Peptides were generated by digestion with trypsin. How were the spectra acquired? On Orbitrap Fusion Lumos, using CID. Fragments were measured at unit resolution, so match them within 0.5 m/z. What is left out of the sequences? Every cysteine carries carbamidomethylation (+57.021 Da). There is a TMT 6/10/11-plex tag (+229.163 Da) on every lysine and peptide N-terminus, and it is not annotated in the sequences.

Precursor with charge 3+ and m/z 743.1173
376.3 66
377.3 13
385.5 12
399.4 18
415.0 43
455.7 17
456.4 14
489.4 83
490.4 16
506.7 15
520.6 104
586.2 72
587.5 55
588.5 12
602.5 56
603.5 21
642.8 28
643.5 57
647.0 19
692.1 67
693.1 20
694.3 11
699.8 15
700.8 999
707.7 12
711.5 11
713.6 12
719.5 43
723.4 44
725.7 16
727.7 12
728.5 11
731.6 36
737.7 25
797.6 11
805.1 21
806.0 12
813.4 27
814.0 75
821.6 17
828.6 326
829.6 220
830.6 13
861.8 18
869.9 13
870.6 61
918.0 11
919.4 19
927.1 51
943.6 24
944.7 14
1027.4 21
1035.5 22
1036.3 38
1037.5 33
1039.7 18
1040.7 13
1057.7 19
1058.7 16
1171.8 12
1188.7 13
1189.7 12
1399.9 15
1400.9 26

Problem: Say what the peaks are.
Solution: 376.3 (y1 +K); 489.4 (y2 +L); 602.5 (y3 +L); 731.6 (y4 +E); 828.6 (y5 +P); 415.0 (y5^2); 943.6 (y6 +D); 1188.7 (y8 +MN); 587.5 (b1 +K); 642.8 (b7^2); 1399.9 (b8 +D); 700.8 (b8^2); 813.4 (b10^2 +PE); 520.6 (b5^2 or y7-H2O^2); 377.3 (y1+i); 490.4 (y2+i); 588.5 (b1+i); 603.5 (y3+i); 829.6 (y5+i); 944.7 (y6+i); 1189.7 (y8+i)

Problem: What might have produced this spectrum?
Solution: KPLLEMNDPELLK - 99%